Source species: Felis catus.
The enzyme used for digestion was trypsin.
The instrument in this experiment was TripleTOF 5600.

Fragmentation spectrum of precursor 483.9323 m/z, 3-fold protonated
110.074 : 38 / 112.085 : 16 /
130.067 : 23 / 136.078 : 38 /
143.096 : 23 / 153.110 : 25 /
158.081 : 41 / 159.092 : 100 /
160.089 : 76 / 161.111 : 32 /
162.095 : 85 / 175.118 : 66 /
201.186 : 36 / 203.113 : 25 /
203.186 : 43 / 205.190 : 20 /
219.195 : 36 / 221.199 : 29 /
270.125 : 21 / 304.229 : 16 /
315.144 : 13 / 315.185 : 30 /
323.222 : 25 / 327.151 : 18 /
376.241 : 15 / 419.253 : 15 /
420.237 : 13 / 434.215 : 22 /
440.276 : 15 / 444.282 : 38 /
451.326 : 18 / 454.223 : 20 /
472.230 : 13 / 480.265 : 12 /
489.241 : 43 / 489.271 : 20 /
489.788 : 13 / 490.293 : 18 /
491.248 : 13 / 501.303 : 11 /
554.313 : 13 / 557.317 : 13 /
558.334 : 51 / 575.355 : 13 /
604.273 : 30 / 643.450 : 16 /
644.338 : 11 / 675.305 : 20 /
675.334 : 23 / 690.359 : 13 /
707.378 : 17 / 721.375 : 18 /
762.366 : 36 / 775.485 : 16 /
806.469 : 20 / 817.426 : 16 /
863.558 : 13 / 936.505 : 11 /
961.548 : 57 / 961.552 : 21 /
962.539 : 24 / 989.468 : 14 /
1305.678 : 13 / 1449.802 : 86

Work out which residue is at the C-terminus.
Arginine, R.

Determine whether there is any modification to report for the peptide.
Yep: an iTRAQ 8-plex tag on the N-terminus.

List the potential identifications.
(itraq8)-RNLSADQWR
Assignment confidence: 0.99

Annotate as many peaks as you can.
159.092 immonium W, 175.118 y1+, 472.230 y3-NH3+, 558.334 b2-NH3+, 575.355 b2+, 604.273 y4+, 675.334 y5+, 762.366 y6+, 775.485 b4+, 961.548 b6+, 989.468 y8+, 1449.802 prec+

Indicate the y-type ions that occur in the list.
y1, y4, y5, y6 and y8.